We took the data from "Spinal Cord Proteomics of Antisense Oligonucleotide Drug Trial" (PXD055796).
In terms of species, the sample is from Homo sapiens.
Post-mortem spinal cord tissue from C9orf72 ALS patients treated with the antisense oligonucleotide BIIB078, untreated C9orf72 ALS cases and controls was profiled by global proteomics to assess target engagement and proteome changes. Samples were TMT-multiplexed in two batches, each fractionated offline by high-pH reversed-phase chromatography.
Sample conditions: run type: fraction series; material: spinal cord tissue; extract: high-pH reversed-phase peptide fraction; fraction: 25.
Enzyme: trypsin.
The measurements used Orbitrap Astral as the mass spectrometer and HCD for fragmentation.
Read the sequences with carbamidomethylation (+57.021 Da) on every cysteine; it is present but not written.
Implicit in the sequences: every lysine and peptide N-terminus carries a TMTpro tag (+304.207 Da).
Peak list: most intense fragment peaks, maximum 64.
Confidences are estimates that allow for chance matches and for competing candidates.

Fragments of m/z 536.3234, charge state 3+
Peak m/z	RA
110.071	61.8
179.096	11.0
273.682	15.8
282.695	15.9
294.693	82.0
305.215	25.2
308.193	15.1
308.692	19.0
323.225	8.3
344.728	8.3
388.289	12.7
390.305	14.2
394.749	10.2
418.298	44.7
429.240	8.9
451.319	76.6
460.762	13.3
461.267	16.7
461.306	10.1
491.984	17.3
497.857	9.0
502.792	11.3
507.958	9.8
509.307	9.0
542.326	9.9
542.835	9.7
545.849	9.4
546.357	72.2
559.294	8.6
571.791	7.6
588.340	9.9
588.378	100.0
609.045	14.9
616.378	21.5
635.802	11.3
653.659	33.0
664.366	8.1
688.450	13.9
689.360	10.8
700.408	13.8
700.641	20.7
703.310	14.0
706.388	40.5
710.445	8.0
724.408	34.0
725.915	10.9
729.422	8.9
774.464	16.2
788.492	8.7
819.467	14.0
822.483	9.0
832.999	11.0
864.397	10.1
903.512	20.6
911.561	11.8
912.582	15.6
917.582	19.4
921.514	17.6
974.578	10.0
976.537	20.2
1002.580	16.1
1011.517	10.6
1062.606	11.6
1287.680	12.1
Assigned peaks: imm. H at 110.071, y2^2 at 294.693, whole tag at 305.215, a1 at 390.305, y4^2 at 394.749, b1 at 418.298, y1 at 451.319, b2 at 546.357, y2 at 588.378, b3-NH3 at 689.360, b3 at 706.388, y4 at 788.492, b4 at 819.467
Sequence: IQCLTVHK
Chance of being right: 0.99
Chemical formula: C59[13C]14H125N15[15N]4O18S; Calculated mass: 1605.9522 Da; Mass error: -2.4 ppm; Share of listed intensity explained: 45%; Cleavages seen: 6 of 7; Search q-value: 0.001; Organism: Homo sapiens; Peptide ends: one end was not made by the enzyme; Order not fixed by the main ion series: T5-V6